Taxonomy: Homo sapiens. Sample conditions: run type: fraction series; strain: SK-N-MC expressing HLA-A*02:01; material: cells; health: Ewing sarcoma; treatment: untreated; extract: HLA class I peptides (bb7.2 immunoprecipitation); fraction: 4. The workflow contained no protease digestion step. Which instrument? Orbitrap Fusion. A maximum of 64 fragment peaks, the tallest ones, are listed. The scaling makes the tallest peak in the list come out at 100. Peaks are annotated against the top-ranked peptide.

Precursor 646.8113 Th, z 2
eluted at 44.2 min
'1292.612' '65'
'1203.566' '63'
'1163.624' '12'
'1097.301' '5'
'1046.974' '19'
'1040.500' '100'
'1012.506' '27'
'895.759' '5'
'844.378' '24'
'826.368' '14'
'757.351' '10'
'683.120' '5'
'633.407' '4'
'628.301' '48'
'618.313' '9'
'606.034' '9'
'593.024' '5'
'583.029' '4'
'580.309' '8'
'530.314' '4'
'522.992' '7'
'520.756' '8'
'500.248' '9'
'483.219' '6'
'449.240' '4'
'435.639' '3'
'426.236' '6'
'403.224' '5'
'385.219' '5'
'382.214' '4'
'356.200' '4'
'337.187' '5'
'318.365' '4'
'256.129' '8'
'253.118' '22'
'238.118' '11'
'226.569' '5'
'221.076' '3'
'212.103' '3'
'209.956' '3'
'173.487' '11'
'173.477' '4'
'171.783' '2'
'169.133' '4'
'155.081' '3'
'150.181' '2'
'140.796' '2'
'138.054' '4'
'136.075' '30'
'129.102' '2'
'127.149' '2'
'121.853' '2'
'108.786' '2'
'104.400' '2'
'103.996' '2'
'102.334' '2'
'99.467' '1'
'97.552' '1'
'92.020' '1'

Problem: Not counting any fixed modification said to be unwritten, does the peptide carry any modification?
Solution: No modification to report.

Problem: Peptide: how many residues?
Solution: Peptide length = 11 residues.

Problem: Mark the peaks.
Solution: y2 (253.118); y4 (449.240); b3 (385.219); b4 (500.248); b5 (628.301); b6 (757.351); b7 (844.378); b9 (1040.500); b9++ (520.756); b10 (1203.566); b4-NH3 (483.219); b7-H2O (826.368); a9 (1012.506); prec (1292.612); imm. Y (136.075)

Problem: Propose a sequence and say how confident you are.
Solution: RLDDQESPVYA (99%)

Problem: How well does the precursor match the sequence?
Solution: With a calculated m/z of 646.8095, the error comes to +2.8 ppm.

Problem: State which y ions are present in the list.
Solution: y2 and y4.

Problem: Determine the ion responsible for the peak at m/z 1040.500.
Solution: m/z: 1040.500 | Ion: b9 | Description: the first 9 residues (RLDDQESPV), charge 1+